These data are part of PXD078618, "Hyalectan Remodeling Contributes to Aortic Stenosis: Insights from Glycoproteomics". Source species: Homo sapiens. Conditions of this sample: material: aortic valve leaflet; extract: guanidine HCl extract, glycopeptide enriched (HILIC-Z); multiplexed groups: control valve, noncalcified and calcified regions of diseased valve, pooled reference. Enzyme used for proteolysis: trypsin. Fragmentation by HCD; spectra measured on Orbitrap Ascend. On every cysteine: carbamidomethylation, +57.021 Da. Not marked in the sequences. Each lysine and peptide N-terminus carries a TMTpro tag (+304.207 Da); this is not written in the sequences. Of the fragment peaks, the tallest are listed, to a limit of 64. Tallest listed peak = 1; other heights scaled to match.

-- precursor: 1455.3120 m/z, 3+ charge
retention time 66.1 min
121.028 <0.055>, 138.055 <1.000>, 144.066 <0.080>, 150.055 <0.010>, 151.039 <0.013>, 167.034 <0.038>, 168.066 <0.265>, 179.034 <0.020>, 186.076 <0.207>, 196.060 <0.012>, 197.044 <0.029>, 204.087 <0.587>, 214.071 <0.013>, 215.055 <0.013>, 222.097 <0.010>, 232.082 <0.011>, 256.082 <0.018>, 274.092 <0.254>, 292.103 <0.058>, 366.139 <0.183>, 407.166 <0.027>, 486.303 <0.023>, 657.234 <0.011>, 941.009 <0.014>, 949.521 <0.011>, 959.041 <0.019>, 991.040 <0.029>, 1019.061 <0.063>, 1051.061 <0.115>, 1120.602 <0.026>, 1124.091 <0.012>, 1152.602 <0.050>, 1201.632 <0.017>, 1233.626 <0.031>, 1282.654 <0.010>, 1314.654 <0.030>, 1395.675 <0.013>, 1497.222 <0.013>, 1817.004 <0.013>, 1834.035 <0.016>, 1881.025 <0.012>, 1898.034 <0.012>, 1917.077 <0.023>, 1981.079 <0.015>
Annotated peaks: no assignments
Peptide: no peptide assigned